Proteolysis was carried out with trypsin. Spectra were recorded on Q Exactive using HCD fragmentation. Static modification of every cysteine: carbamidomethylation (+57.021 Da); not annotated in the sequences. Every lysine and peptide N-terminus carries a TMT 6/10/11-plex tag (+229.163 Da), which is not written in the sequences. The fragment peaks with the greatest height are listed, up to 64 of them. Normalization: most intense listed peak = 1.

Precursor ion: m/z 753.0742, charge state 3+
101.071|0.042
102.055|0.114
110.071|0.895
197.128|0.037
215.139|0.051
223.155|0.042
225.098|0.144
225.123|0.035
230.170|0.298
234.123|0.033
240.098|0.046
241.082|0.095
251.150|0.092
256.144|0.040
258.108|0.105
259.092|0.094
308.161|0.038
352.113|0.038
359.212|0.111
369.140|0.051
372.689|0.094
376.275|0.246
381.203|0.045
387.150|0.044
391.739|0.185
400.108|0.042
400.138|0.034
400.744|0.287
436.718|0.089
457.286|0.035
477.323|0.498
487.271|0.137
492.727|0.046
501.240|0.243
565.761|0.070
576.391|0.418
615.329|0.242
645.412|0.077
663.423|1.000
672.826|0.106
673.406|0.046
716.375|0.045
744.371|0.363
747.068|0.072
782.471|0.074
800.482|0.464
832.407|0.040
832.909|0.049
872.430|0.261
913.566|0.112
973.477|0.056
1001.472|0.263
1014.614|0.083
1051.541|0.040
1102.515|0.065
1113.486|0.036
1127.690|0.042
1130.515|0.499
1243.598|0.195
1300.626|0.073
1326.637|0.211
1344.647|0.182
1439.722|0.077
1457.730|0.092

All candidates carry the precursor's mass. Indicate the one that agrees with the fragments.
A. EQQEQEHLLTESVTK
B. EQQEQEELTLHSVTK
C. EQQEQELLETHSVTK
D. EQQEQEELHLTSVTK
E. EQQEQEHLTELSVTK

(B)
Count of matched b and y ions: 10 for A, 20 for B, 13 for C, 14 for D and 10 for E.

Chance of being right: 99%
Marked peaks:
- y(1), 376.275
- y(2), 477.323
- y(3), 576.391
- y(4), 663.423
- y(5), 800.482
- y(5)²⁺, 400.744
- y(6), 913.566
- y(6)²⁺, 457.286
- y(7), 1014.614
- y(8), 1127.690
- b(1), 359.212
- b(2), 487.271
- b(3), 615.329
- b(4), 744.371
- b(5), 872.430
- b(6), 1001.472
- b(7), 1130.515
- b(8), 1243.598
- b(9), 1344.647
- b(10), 1457.730
- y(4)-H2O, 645.412
- y(5)-H2O, 782.471
- y(5)-H2O²⁺, 391.739
- b(7)-NH3, 1113.486
- b(9)-H2O, 1326.637
- b(10)-H2O, 1439.722
- b(12)-H2O²⁺, 832.407
- a(4), 716.375
- a(6), 973.477
- a(7), 1102.515
- prec-H2O³⁺, 747.068
- int. LT-H2O, 197.128
- int. LT, 215.139
- int. LH-CO, 223.155
- int. HS, 225.098
- int. QE-H2O, 240.098
- int. EE-H2O, 241.082
- int. LH, 251.150
- int. QE, 258.108
- int. EE, 259.092
- int. EQE-H2O, 369.140
- int. EQE, 387.150
- Imm-Q, 101.071
- Imm-E, 102.055
- Imm-H, 110.071
- whole tag, 230.170
- b(12)-H2O²⁺ iso1, 832.909